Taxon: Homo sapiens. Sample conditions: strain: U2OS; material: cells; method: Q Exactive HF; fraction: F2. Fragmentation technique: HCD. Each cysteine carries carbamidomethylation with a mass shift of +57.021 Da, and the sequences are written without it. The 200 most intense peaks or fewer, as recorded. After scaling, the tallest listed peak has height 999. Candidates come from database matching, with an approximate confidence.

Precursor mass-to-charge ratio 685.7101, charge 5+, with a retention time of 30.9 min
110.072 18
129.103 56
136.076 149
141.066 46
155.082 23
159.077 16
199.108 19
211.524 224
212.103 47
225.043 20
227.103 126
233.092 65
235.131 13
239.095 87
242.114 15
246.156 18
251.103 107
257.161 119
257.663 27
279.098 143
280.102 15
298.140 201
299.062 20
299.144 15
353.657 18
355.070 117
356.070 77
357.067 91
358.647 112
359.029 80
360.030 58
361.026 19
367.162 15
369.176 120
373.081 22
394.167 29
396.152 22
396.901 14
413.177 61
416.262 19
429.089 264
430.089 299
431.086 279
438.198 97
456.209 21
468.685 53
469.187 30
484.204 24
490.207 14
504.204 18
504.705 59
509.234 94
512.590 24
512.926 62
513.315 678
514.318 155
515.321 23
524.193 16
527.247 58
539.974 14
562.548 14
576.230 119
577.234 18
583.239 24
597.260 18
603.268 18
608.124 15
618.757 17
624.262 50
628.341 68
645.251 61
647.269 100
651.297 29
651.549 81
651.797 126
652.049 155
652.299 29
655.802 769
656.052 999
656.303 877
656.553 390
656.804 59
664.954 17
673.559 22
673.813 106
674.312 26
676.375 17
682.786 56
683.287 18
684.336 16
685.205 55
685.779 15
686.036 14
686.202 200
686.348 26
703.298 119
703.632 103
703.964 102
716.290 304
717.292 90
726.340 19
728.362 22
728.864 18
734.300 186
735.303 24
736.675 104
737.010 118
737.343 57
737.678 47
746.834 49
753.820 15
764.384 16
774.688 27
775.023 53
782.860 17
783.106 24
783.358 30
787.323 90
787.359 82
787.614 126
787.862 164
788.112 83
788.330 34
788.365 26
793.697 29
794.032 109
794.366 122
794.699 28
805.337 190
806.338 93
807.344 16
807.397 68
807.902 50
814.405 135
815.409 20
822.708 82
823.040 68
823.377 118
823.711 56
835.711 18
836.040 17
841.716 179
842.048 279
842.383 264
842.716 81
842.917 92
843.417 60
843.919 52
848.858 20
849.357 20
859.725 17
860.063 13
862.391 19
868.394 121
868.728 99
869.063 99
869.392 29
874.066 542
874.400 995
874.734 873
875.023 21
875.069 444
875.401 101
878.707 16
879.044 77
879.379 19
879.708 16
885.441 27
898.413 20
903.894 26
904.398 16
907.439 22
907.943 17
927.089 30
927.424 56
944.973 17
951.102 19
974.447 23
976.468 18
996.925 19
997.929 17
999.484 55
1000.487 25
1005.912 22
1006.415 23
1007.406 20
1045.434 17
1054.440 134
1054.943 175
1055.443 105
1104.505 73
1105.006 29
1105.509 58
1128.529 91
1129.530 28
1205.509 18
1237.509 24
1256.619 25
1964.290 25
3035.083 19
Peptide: YDPEAASAPGSGNPCHEASAAQKENAGEDPGLAR (0.99)
Mods: only the fixed ones | Chemical formula: C140H214N44O55S | Precursor error: +3.5 ppm | Explained intensity: 47% | Species: Homo sapiens | Measured neutral mass: 3423.514 Da | Stretches of unproven order: Y1-D2, P3-A5, P14-H16, S19-A20, A21-Q22, G27-E28, G31-L32, A33-R34
Fragment matches:
- immonium H, 110.07
- immonium Y, 136.08
- PGS internal, 242.11
- y2, 246.16
- a2, 251.10
- y5^2, 257.16
- y5^2 iso1, 257.66
- b2, 279.10
- b2 iso1, 280.10
- PEA internal, 298.14
- PEA internal iso1, 299.14
- PEAA internal, 369.18
- PGSGN internal, 413.18
- y4, 416.26
- PEAAS internal, 456.21
- y5, 513.32
- y5 iso1, 514.32
- y5 iso2, 515.32
- PCHE internal, 524.19
- PEAASA internal, 527.25
- b5, 576.23
- b5 iso1, 577.23
- y6, 628.34
- b6, 647.27
- b7-H2O, 716.29
- b7-H2O iso1, 717.29
- y14^2, 728.36
- y14^2 iso1, 728.86
- b7, 734.30
- b7 iso1, 735.30
- y21^3, 736.68
- y21^3 iso1, 737.01
- y21^3 iso2, 737.34
- y21^3 iso3, 737.68
- y22^3, 774.69
- y22^3 iso1, 775.02
- b8-H2O, 787.32
- y23^3, 793.70
- b8, 805.34
- b8 iso1, 806.34
- b8 iso2, 807.34
- y16^2, 807.40
- y16^2 iso1, 807.90
- y8, 814.41
- y8 iso1, 815.41
- y24^3, 822.71
- y24^3 iso1, 823.04
- y24^3 iso2, 823.38
- y24^3 iso3, 823.71
- y25^3, 841.72
- y25^3 iso1, 842.05
- y25^3 iso2, 842.38
- y25^3 iso3, 842.72
- y17^2, 842.92
- y17^2 iso1, 843.42
- y17^2 iso2, 843.92
- y26^3, 874.07
- y26^3 iso1, 874.40
- y26^3 iso2, 874.73
- y26^3 iso3, 875.07
- y9, 885.44
- y18^2, 907.44
- y18^2 iso1, 907.94
- y10, 999.48
- y10 iso1, 1000.49
- y21^2, 1104.51
- y21^2 iso1, 1105.01
- y21^2 iso2, 1105.51
- y11, 1128.53
- y11 iso1, 1129.53
- y12, 1256.62